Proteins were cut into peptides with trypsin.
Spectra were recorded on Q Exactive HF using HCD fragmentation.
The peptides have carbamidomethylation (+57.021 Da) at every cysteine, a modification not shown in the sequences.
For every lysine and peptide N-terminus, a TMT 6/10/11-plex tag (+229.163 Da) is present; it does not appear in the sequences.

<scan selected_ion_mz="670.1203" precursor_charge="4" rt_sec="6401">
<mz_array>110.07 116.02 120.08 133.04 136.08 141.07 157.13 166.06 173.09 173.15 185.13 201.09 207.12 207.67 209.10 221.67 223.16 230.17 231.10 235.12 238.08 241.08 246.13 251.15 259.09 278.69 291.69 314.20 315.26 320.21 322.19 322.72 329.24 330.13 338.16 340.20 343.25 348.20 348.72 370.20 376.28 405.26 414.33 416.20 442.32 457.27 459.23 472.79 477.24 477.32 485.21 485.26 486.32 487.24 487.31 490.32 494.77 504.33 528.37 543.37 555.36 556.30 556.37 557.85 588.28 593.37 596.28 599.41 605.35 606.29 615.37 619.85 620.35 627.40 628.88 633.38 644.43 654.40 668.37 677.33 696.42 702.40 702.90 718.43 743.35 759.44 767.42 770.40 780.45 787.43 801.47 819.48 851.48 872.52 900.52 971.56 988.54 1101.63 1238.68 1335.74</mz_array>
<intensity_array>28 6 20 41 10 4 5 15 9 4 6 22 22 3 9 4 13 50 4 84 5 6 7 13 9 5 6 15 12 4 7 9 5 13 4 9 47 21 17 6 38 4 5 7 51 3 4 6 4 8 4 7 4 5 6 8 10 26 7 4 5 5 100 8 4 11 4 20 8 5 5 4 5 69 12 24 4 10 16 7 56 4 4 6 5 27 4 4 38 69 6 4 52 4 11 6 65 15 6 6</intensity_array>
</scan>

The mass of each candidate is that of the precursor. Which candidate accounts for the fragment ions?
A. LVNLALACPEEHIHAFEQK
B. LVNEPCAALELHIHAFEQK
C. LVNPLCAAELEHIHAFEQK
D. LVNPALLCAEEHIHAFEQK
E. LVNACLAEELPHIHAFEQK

Option E. Matched b and y fragment ions: 13 for A, 13 for B, 13 for C, 13 for D and 19 for E.

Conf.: 99%
Peak labels:
110.07,imm(H)
120.08,imm(F)
133.04,imm(C(cam))
157.13,int(LA-CO)
173.09,int(AE-CO)
185.13,int(LA)
201.09,int(AE)
207.12,int(PH-CO)
209.10,int(HA)
223.16,int(HI-CO)
230.17,tag ion
231.10,int(EE-CO)
235.12,int(PH)
241.08,int(EE-H2O)
251.15,int(HI)
259.09,int(EE)
315.26,a1
322.19,int(IHA)
330.13,int(AEE)
343.25,b1
348.20,int(LPH)
376.28,y1
414.33,a2
442.32,b2
477.24,int(ELPH)
485.21,int(HAFE)
485.26,int(PHIH)
486.32,y2-H2O
487.31,y2-NH3
494.77,y6^2+
504.33,y2
528.37,a3
556.30,int(PHIHA)
556.37,b3
599.41,a4
615.37,y3-H2O
619.85,y8^2+
620.35,y8^2+ 13C
627.40,b4
633.38,y3
668.37,y9^2+
759.44,a5
770.40,b5-NH3
780.45,y4
787.43,b5
851.48,y5
872.52,a6
900.52,b6
971.56,b7
988.54,y6
1101.63,y7
1238.68,y8
1335.74,y9